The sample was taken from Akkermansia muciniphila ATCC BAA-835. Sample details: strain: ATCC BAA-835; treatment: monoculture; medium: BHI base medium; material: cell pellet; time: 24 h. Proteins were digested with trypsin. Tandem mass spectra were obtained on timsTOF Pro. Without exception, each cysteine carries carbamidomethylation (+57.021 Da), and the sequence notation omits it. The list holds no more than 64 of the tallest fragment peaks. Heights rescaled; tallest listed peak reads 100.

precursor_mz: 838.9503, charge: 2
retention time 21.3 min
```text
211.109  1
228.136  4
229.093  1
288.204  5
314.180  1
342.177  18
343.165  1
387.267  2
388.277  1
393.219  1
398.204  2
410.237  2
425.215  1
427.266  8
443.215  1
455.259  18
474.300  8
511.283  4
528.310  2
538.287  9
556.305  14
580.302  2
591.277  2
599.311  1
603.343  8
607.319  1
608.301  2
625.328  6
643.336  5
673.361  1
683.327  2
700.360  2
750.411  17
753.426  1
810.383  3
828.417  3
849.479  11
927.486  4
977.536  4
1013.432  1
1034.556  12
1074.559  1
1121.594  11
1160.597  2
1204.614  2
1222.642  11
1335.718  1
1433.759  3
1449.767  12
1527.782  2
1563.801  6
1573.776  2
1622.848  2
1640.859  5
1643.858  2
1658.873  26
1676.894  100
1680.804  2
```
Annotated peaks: 288.20: y2, 387.27: y3, 474.30: y4, 603.34: y5, 750.41: y6, 849.48: y7, 977.54: y8, 1034.56: y9, 1121.59: y10, 1222.64: y11, 1335.72: y12, 1449.77: y13, 1563.80: y14, 228.14: b2, 342.18: b3, 455.26: b4, 556.31: b5, 643.34: b6, 700.36: b7, 828.42: b8, 927.49: b9, 1074.56: b10, 1204.61: y11-H2O, 211.11: b2-NH3, 625.33: b6-H2O, 683.33: b7-NH3, 314.18: a3, 427.27: a4, 528.31: a5, 1676.89: precursor, 229.09: internal NN
Putative peptide: LNNLTSGQVFESVLR, 99%
Monoisotopic mass: 1675.8893 Da | Precursor error: -2.0 ppm | Bond coverage: 13 of 14 | Residues the ladder does not order: L14-R15